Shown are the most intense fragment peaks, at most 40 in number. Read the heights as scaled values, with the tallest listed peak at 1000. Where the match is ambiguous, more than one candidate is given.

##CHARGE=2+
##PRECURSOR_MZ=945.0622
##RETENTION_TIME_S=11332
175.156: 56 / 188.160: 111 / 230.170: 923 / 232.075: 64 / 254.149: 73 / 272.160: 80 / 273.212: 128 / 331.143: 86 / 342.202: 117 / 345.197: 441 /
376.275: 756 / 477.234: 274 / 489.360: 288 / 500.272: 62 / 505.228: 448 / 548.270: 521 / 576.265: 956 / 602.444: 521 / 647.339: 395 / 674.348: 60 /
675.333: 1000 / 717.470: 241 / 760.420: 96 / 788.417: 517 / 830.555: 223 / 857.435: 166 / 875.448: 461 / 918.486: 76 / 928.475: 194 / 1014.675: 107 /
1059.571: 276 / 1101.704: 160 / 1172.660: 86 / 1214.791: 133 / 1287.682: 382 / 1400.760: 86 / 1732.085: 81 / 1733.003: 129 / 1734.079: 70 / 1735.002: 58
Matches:
1. (tmt)-DC(cam)AVLSAILDLIK(tmt) (0.99)
Modifications: a TMT 6/10/11-plex tag on the N-terminus, carbamidomethylation on C2 and a TMT 6/10/11-plex tag on K13; Theoretical neutral mass: 1888.1109 Da; Matched intensity: 92%; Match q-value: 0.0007; Taxon: Mus musculus; Stretches of unproven order: A7-I8
Fragment ions: {"y1": 376.275, "y2": 489.360, "y3": 602.444, "y4": 717.470, "y5": 830.555, "y7": 1014.675, "y8": 1101.704, "y9": 1214.791, "b1": 345.197, "b2": 505.228, "b3": 576.265, "b4": 675.333, "b5": 788.417, "b6": 875.448, "b8": 1059.571, "b9": 1172.660, "b10": 1287.682, "b11": 1400.760, "b6-H2O": 857.435, "b7-H2O": 928.475, "a2": 477.234, "a3": 548.270, "a4": 647.339, "a5": 760.420, "internal C(cam)A": 232.075, "internal LSA-H2O": 254.149, "internal LSA": 272.160, "internal C(cam)AV": 331.143, "internal ILD": 342.202, "tag ion": 230.170}

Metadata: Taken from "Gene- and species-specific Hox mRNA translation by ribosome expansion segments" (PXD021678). The biological material was derived from Mus musculus. Sample conditions: strain: FVB; material: embryo lysate; time: embryonic day 11.5; extract: 4xS1m aptamer RNA pulldown, RNase A eluate. The digest was prepared with trypsin. Run on LTQ Orbitrap Elite, fragmented with HCD.